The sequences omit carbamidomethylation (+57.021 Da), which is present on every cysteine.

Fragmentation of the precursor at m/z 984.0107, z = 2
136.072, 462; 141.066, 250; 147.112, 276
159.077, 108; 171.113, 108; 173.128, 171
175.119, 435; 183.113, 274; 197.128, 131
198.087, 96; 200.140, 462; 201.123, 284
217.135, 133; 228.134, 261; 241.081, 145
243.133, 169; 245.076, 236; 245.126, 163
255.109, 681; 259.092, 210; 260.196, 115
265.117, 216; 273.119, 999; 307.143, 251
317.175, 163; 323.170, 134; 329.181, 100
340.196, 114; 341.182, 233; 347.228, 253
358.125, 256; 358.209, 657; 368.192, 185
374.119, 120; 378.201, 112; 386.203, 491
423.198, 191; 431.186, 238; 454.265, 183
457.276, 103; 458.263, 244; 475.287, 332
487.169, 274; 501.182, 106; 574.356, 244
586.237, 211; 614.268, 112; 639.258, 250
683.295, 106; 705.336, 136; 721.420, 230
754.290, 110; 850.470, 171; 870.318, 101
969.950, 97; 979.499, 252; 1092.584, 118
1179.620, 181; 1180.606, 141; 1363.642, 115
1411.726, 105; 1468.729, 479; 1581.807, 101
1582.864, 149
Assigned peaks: 273.12 b3+ | 255.11 b3-H2O+ | 358.21 a4+ | 386.20 b4+ | 1468.73 y13+ | 200.14 internal NI-CO | 475.29 y4+ | 201.12 internal SL | 147.11 y1+ | 183.11 internal SL-H2O | 228.13 internal NI | 347.23 y3+ | 979.50 y8+ | 141.07 b2-H2O+ | 458.26 y4-NH3+ | 574.36 y5+ | 721.42 y6+ | 259.09 internal EE | 368.19 b4-H2O+ | 1179.62 y10+ | 850.47 y7+ | 173.13 internal SL-CO | 243.13 internal LE | 245.13 a3+ | 241.08 internal EE-H2O | 1092.58 y9+ | 260.20 y2+ | 171.11 internal IG | 159.08 b2+ | 1411.73 y12+ | 457.28 y4-H2O+ | 1581.81 y14+ | 329.18 internal TNI
Peptide matches:
1) GTNIIGTMSLEEFVQSLK	confident
Elemental formula: C86H143N21O29S | Monoisotopic mass: 1966.0081 Da | Precursor mass error: -0.7 ppm | Protein: 6-phosphogluconate dehydrogenase, decarboxylating (A0A5K4F8U0) | Protein's organism: Schistosoma mansoni | Order not shown by the fragments: G1-T2, T7-M8

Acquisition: Sample source (organism): Schistosoma mansoni. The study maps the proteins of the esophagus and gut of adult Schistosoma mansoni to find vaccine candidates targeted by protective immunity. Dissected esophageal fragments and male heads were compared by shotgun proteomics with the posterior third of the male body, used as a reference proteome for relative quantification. Experimental condition: material: male head; time: adult, 45 days after mouse infection; sex: male. The protein sample was treated with trypsin for digestion.